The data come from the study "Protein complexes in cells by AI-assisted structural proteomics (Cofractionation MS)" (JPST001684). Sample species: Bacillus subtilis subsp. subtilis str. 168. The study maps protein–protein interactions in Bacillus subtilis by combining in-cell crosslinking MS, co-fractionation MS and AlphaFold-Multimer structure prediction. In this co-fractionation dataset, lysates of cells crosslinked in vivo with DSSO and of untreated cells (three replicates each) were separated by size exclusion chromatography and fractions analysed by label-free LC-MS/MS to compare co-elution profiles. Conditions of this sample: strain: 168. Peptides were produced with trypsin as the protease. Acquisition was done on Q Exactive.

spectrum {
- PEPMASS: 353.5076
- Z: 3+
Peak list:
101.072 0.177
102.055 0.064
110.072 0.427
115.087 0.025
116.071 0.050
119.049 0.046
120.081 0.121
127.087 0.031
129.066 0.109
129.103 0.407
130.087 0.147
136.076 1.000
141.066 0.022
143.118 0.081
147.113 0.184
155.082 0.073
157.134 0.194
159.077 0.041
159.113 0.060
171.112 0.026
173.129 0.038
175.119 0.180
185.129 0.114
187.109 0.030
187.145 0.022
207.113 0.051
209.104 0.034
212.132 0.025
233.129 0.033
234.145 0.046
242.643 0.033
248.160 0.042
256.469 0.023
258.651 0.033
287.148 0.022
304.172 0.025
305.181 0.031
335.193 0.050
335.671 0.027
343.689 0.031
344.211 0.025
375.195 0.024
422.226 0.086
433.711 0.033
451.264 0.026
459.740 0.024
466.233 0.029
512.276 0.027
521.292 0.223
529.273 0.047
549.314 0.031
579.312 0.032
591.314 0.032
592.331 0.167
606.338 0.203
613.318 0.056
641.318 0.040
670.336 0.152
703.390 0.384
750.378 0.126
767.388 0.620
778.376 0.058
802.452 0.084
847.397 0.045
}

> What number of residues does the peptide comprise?
9 amino acid residues.

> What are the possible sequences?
{"GAYPGYM(ox)KR": "very high"}

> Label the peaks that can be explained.
136.076 (imm(Y)); 767.388 (y6); 703.390 (y6-CH4SO); 606.338 (y5-CH4SO); 175.119 (y1); 101.072 (a2); 670.336 (y5); 129.066 (b2); 613.318 (y4); 549.314 (y4-CH4SO); 335.671 (y5++); 256.469 (y6+++)